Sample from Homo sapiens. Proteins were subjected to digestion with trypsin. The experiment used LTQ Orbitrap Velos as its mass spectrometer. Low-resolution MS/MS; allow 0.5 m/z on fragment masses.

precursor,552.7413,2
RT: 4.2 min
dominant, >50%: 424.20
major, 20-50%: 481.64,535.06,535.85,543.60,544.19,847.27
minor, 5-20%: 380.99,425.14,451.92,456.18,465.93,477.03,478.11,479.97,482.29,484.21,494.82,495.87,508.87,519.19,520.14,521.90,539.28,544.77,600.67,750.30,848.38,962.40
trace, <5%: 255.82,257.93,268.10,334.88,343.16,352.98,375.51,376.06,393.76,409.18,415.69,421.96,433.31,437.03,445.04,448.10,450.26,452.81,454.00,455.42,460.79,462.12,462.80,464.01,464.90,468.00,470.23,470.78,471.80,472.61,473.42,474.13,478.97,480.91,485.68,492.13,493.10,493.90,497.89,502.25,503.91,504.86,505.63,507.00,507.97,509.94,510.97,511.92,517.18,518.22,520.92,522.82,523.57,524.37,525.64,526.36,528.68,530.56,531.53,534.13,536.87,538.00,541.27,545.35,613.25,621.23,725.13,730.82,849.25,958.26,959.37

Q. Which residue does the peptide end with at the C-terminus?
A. It is lysine (K).

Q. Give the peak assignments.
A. 484.21 (y4); 613.25 (y5); 750.30 (y6); 847.27 (y7); 424.20 (y7++); 962.40 (y8); 481.64 (y8++); 492.13 (b5); 621.23 (b6); 958.26 (b9); 479.97 (b9++); 543.60 (parent-H2O++); 848.38 (y7 iso1)

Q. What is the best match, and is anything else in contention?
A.
* AADPHECYAK (0.99)

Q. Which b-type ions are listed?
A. b5, b6 and b9.

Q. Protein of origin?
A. Albumin (ALB, P02768), residues 387 to 396.

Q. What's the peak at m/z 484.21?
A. Peak m/z 484.21 -> y4: the last 4 residues (CYAK), charge 1+.